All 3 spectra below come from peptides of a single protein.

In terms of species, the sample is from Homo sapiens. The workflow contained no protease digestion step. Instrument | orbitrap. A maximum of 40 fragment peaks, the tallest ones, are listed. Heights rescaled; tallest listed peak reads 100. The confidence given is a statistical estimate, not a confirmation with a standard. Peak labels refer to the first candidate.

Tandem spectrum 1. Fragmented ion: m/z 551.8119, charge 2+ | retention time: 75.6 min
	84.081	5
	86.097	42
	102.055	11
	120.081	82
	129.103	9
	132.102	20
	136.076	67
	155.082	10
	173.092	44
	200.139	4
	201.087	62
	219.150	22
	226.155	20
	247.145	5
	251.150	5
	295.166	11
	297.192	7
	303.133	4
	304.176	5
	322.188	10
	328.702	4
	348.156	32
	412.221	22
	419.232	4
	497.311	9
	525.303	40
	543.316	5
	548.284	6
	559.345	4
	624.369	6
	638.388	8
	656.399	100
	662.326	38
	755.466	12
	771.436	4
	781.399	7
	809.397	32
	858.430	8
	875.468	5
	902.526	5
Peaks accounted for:
132.102,y1
559.345,y5
656.399,y6
328.702,y6^2
755.466,y7
902.526,y8
201.087,b2
348.156,b3
858.430,b8
638.388,y6-H2O
173.092,a2
200.139,int. KA
219.150,int. FV-CO
226.155,int. PK
247.145,int. FV
297.192,int. PKA
412.221,int. PKAD
525.303,int. PKADL
84.081,imm(K-NH3)
86.097,imm(L/I)
102.055,imm(E)
120.081,imm(F)
Putative peptide: AEFVPKADLL
Assignment confidence: 0.99

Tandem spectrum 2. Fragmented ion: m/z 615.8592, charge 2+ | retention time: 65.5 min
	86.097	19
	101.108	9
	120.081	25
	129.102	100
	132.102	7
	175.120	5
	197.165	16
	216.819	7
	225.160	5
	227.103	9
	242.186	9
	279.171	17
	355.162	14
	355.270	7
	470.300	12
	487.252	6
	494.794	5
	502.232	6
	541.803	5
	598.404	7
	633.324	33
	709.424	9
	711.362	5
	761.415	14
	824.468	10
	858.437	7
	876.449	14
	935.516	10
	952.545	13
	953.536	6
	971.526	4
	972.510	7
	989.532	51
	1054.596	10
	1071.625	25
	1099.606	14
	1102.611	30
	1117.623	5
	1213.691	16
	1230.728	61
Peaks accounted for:
132.102,y1
279.171,y2
633.324,y5
761.415,y6
876.449,y7
989.532,y8
1102.611,y9
242.186,b2
355.270,b3
470.300,b4
952.545,b8
1099.606,b9
858.437,y7-H2O
971.526,y8-H2O
972.510,y8-NH3
225.160,b2-NH3
935.516,b8-NH3
541.803,b9-NH3^2
101.108,a1
1071.625,a9
227.103,int. PE
355.162,int. PEQ
502.232,int. PEQF
86.097,imm(L/I)
120.081,imm(F)
Putative peptide: KLLDKPEQFL
Assignment confidence: 0.99

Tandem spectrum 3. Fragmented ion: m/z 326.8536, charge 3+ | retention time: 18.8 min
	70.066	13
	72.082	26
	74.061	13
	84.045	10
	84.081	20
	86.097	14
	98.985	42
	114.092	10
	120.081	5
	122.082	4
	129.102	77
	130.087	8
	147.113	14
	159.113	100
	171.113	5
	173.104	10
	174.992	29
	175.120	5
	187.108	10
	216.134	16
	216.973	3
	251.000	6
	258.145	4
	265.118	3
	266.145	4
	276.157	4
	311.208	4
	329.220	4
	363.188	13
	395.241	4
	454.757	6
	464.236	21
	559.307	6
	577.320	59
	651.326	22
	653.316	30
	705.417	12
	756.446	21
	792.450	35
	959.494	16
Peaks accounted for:
147.113,y1
74.061,y1^2
276.157,y2
363.188,y3
464.236,y4
577.320,y5
705.417,y6
792.450,y7
187.108,b2
129.102,y1-H2O
130.087,y1-NH3
258.145,y2-H2O
559.307,y5-H2O
159.113,a2
216.134,int. SK
311.208,int. SKL-H2O
329.220,int. SKL
72.082,imm(V)
84.045,imm(E-H2O)
84.081,imm(K-NH3)
86.097,imm(L/I)
Putative peptide: SVSKLTSEK
Assignment confidence: 0.99

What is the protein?
Formin-1 (FMN1, Q68DA7).

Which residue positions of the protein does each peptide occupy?
AEFVPKADLL (362-371), KLLDKPEQFL (1119-1128), SVSKLTSEK (1384-1392).

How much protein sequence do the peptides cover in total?
covered=29; length=1419 residues; coverage=2%